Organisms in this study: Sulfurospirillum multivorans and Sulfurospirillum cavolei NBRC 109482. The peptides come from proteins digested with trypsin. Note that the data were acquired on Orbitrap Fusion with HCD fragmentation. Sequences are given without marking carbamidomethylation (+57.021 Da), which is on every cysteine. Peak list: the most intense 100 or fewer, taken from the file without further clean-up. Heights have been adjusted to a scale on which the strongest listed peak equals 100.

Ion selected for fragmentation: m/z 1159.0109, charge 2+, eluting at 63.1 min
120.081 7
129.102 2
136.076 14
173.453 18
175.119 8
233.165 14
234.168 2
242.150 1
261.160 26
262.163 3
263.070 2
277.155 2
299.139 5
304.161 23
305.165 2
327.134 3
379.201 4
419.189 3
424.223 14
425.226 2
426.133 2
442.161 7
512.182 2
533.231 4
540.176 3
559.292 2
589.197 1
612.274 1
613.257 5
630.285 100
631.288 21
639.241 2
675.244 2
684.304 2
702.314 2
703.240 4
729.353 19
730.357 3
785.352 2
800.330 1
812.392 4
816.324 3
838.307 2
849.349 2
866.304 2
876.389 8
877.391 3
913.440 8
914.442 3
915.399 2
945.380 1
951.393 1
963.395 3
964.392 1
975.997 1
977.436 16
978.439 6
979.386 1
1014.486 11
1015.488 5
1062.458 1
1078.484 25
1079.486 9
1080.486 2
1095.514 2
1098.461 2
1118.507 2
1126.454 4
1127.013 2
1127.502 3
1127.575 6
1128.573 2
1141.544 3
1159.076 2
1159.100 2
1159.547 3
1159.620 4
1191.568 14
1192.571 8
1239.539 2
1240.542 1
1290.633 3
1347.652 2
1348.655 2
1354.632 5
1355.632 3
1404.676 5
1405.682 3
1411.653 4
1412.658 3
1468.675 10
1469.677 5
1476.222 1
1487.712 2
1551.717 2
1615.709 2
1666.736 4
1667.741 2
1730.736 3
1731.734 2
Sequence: FLYYDM(+15.99)GGYLTTM(+15.99)VPNDER (99%)
Modified residues: oxidation on M6 and oxidation on M13 | Formula: C103H149N23O34S2 | Matched intensity: 87% | Protein match: Hydrogenase-4 component G, large subunit (hyfG, A0AA86ANG5) | Location: 42-60
Fragment matches: 175.119 y1, 304.161 y2, 419.189 y3, 533.231 y4, 630.285 y5, 729.353 y6, 876.389 y7, 977.436 y8, 1078.484 y9, 1191.568 y10, 1354.632 y11, 1411.653 y12, 1468.675 y13, 1615.709 y14, 1730.736 y15, 261.160 b2, 424.223 b3, 702.314 b5, 849.349 b6, 963.395 b8, 1126.454 b9, 1239.539 b10, 612.274 y5-H2O, 613.257 y5-NH3, 812.392 y7-CH4SO, 913.440 y8-CH4SO, 1014.486 y9-CH4SO, 1127.575 y10-CH4SO, 1290.633 y11-CH4SO, 1347.652 y12-CH4SO, 1404.676 y13-CH4SO, 1551.717 y14-CH4SO, 1666.736 y15-CH4SO, 684.304 b5-H2O, 785.352 b6-CH4SO, 945.380 b8-H2O, 1062.458 b9-CH4SO, 233.165 a2, 1098.461 a9, 1127.013 prec-CH4SO(2+), 263.070 internal-DM(+15.99), 277.155 internal-LY, 299.139 internal-YY-CO, 327.134 internal-YY, 426.133 internal-YDM(+15.99), 442.161 internal-YYD, 589.197 internal-YYDM(+15.99), 120.081 F immonium, 136.076 Y immonium, 234.168 a2 M+1, 262.163 b2 M+1, 305.165 y2 M+1, 425.226 b3 M+1, 631.288 y5 M+1, 730.357 y6 M+1, 877.391 y7 M+1, 914.442 y8-CH4SO M+1, 964.392 b8 M+1, 978.439 y8 M+1, 1015.488 y9-CH4SO M+1, 1079.486 y9 M+1, 1080.486 y9 M+2, 1128.573 y10-CH4SO M+1, 1192.571 y10 M+1, 1240.542 b10 M+1, 1348.655 y12-CH4SO M+1, 1355.632 y11 M+1, 1405.682 y13-CH4SO M+1, 1412.658 y12 M+1, 1469.677 y13 M+1, 1667.741 y15-CH4SO M+1, 1731.734 y15 M+1